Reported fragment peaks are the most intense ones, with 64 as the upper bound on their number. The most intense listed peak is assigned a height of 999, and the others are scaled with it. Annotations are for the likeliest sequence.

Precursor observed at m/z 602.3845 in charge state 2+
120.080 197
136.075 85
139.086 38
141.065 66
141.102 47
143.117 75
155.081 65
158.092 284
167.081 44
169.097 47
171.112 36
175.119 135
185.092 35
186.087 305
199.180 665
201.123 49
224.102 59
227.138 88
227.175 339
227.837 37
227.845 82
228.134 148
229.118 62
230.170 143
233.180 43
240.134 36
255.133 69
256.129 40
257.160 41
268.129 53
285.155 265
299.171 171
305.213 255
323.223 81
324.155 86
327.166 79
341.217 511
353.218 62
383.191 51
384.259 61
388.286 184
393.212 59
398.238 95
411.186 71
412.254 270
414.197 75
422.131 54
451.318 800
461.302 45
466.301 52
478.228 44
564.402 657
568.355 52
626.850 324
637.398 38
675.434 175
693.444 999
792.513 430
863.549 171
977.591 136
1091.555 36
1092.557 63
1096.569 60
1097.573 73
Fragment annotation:
* 143.117 = internal AV-CO
* 158.092 = internal NA-CO
* 171.112 = internal AV
* 186.087 = internal NA
* 199.180 = a2+
* 201.123 = internal VE-CO
* 227.175 = b2+
* 228.134 = internal IN
* 229.118 = internal VE
* 285.155 = internal NAV
* 299.171 = internal INA
* 305.213 = intact tag
* 341.217 = b3+
* 384.259 = a4+
* 398.238 = internal INAV
* 412.254 = b4+
* 414.197 = internal NAVE
* 451.318 = y1+
* 564.402 = y2+
* 675.434 = y3-H2O+
* 693.444 = y3+
* 792.513 = y4+
* 863.549 = y5+
* 977.591 = y6+
Top candidate: LINAVELK(tmtpro)
ID confidence: high
Mods: a TMTpro tag on K8
Theoretical neutral mass: 1202.7559 Da
Mass error: -1.2 ppm
Share of listed intensity explained: 70%
Backbone bonds with an ion: 6 of 7
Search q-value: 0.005

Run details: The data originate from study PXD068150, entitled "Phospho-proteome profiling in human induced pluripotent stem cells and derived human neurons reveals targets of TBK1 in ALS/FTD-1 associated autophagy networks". Source organism: Homo sapiens. Recorded for this sample: method: TMTpro 18-plex, Orbitrap HCD MS2. The protein sample was treated with trypsin for digestion. Method used for fragmentation: HCD.